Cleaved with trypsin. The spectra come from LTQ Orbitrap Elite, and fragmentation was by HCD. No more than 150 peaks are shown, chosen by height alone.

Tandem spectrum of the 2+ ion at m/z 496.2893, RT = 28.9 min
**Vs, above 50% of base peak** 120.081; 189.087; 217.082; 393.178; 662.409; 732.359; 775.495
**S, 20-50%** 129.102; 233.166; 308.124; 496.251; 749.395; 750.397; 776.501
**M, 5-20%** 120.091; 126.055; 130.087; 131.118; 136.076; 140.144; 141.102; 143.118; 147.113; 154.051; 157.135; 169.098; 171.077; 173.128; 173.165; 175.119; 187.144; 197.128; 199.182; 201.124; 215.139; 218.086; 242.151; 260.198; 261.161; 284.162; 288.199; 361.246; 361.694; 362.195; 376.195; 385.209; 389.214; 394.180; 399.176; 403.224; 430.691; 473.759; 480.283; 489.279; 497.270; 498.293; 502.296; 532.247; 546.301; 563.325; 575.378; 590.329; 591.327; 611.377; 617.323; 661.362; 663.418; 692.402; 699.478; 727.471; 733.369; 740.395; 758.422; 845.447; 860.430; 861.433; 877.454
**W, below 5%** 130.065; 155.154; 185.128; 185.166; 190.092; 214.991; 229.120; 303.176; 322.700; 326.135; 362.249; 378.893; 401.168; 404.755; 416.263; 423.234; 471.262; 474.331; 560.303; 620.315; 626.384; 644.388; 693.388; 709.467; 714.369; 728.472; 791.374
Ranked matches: {"SEISTLTIK": "firm"}
PTMs: none | Formula: C43H78N10O16 | Calculated monoisotopic mass: 990.5597 Da | Mass error: +4.4 ppm | Bonds covered: 7 of 8 | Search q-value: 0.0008
Fragment annotation:
129.102: y1-H2O
130.087: y1-NH3
147.113: y1
189.087: a2
190.092: a2 M+1
217.082: b2
218.086: b2 M+1
260.198: y2
322.700: y6-H2O 2+
361.246: y3
362.249: y3 M+1
474.331: y4
575.378: y5
662.409: y6
663.418: y6 M+1
714.369: b7-H2O
775.495: y7
776.501: y7 M+1